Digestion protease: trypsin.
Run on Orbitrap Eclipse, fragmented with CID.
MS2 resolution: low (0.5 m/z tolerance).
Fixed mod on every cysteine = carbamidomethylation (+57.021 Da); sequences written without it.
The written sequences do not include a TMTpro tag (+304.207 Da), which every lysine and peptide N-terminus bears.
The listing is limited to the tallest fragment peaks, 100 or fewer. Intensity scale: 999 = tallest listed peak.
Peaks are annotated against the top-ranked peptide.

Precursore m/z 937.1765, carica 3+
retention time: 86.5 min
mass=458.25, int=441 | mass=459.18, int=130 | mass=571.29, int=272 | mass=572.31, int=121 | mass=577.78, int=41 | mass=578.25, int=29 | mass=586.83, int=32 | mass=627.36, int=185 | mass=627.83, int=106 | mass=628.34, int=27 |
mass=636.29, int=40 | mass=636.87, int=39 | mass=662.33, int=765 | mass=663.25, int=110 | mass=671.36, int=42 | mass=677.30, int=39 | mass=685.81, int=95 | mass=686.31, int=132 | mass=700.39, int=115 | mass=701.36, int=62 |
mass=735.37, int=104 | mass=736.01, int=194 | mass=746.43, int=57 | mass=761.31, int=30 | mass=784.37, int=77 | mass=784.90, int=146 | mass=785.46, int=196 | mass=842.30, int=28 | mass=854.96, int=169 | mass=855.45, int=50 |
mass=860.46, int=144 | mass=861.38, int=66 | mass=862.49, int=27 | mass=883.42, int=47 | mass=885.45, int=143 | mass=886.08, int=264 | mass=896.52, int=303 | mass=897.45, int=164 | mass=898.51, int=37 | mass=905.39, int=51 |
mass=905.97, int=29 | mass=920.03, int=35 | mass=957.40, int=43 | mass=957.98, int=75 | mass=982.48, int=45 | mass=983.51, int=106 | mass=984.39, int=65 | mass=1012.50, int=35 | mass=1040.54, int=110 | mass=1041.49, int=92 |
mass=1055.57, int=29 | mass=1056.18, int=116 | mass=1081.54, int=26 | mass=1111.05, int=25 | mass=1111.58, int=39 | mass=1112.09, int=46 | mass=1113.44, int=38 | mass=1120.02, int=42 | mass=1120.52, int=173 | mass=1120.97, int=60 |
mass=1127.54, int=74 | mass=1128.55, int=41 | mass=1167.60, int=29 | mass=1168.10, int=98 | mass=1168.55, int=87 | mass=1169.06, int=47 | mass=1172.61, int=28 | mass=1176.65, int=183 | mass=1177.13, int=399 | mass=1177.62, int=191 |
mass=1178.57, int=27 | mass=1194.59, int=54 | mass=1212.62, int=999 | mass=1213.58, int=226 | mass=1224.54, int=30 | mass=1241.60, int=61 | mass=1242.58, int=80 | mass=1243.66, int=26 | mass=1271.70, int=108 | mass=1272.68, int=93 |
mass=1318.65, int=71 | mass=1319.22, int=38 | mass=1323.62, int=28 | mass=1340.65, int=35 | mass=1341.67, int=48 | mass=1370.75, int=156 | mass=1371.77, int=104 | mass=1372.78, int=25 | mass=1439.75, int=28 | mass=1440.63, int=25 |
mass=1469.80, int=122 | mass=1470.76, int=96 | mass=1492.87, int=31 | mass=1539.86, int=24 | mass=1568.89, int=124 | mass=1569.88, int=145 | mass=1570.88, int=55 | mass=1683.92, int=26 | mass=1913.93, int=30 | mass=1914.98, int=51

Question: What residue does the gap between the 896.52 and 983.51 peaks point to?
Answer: The gap amounts to 86.99; the matching residue is serine (S) at residue mass 87.03.

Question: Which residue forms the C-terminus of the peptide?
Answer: That is arginine (R).

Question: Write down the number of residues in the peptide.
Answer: Peptide length = 24 residues.

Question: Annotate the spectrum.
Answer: y3 (458.25) | y4 (571.29) | y5 (700.39) | y7 (896.52) | y8 (983.51) | y9 (1040.54) | y10 (1127.54) | y11 (1241.60) | y12 (1340.65) | y13 (1439.75) | y22²⁺ (1168.10) | b5 (746.43) | b6 (860.46) | b9 (1172.61) | b10 (1271.70) | b11 (1370.75) | b12 (1469.80) | b12²⁺ (735.37) | b13 (1568.89) | b13²⁺ (784.90) | b15²⁺ (885.45) | b17 (1913.93) | b19²⁺ (1055.57) | b20²⁺ (1120.52) | b21²⁺ (1177.13) | y11-NH3 (1224.54) | y12-NH3 (1323.62) | b20-H2O²⁺ (1111.05) | y12-H2O²⁺ or y12-NH3²⁺ (662.33) | y3 isotope (459.18) | y4 isotope (572.31) | y5 isotope (701.36) | b6 isotope (861.38) | y7 isotope (897.45) | y8 isotope (984.39) | y9 isotope (1041.49) | y10 isotope (1128.55) | b10 isotope (1272.68) | b11 isotope (1371.77) | y13 isotope (1440.63) | b12 isotope (1470.76) | b13 isotope (1569.88)

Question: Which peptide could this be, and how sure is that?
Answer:
1. AVAEANPNTVVVVNSGSPVELPWR [near certain, 99%]

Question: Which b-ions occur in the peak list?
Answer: b5, b6, b9, b10, b11, b12, b13, b15, b17, b19, b20 and b21.

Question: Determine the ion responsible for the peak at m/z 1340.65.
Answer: That peak, m/z 1340.65, is y12: the last 12 residues (VNSGSPVELPWR), charge 1+.

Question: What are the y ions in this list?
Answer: y3, y4, y5, y7, y8, y9, y10, y11, y12, y13 and y22.

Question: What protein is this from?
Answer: Beta-glucosidase (KY5_2472c, A0A291Q6S7), residues 598 to 621.